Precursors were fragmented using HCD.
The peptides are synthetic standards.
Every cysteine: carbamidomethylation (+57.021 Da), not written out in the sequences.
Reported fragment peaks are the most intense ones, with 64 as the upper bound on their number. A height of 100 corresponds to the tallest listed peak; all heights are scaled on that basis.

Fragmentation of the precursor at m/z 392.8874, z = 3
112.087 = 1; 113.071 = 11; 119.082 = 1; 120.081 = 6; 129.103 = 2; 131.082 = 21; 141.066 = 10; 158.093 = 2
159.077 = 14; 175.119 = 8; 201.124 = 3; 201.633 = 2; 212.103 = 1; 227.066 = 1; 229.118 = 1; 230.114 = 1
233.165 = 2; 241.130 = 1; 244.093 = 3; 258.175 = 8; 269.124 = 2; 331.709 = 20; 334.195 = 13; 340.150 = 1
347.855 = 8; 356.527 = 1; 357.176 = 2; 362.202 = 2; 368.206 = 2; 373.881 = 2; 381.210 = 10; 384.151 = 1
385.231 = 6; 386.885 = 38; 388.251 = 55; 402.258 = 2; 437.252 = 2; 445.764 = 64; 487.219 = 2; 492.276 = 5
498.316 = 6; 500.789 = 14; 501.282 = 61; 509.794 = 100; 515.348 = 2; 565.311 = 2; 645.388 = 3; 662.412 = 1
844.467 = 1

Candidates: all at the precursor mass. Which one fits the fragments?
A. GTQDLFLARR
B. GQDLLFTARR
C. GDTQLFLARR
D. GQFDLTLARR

A fits best. Matching b and y ions: 10 for A, 3 for B, 8 for C and 5 for D.

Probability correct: 99%
Peak labels: 112.087 -> imm(R-NH3), 120.081 -> imm(F), 131.082 -> a2, 141.066 -> b2-H2O, 158.093 -> y1-NH3, 159.077 -> b2, 175.119 -> y1, 201.124 -> internal DL-CO, 201.633 -> y3²⁺, 212.103 -> internal TQ-H2O, 229.118 -> internal DL, 230.114 -> internal TQ, 244.093 -> internal QD, 258.175 -> y4²⁺, 269.124 -> b3-H2O, 331.709 -> y5²⁺, 357.176 -> internal QDL, 373.881 -> y9³⁺, 384.151 -> b4-H2O, 385.231 -> y3-NH3, 386.885 -> prec-H2O³⁺, 388.251 -> y6²⁺, 402.258 -> y3, 437.252 -> y7-NH3²⁺, 445.764 -> y7²⁺, 498.316 -> y4-NH3, 500.789 -> y8-H2O²⁺, 501.282 -> y8-NH3²⁺, 509.794 -> y8²⁺, 645.388 -> y5-NH3, 662.412 -> y5